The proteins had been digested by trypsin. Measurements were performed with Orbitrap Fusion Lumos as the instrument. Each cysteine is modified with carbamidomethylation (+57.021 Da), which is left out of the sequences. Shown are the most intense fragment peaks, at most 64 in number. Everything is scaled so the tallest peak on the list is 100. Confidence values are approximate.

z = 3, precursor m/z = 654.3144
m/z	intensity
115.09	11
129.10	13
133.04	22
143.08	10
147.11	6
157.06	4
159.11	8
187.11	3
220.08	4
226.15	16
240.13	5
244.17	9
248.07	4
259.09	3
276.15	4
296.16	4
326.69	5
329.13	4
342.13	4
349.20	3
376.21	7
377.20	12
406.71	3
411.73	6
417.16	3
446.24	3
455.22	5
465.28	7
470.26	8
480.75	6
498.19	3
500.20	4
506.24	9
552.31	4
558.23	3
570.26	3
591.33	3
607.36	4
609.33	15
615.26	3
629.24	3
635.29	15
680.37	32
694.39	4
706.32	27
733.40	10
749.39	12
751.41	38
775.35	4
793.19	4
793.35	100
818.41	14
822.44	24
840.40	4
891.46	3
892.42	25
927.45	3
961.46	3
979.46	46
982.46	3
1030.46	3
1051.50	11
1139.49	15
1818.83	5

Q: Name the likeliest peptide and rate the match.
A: AAPKPAASGACSVSAEETEK [confident, 99%]

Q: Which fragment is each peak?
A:
  147.11 y1
  276.15 y2
  377.20 y3
  506.24 y4
  635.29 y5
  706.32 y6
  793.35 y7
  892.42 y8
  979.46 y9
  1139.49 y10
  143.08 b2
  240.13 b3
  465.28 b5
  607.36 b7
  694.39 b8
  751.41 b9
  376.21 b9++
  822.44 b10
  411.73 b10++
  129.10 y1-H2O
  775.35 y7-H2O
  733.40 b9-H2O
  1051.50 b12-H2O
  115.09 a2
  159.11 internal SV-CO
  187.11 internal SV
  220.08 internal CS-CO
  226.15 internal PK
  248.07 internal CS
  259.09 internal EE
  417.16 internal SAEE
  455.22 internal PAASGA
  552.31 internal PKPAAS
  133.04 Imm-C(cam)

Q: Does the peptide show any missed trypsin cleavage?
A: It has none.

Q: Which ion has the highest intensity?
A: m/z 793.35: y7, the last 7 residues (SAEETEK), charge 1+.

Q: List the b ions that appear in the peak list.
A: b2, b3, b5, b7, b8, b9 and b10.

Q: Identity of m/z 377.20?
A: m/z 377.20 is y3: the last 3 residues (TEK), charge 1+.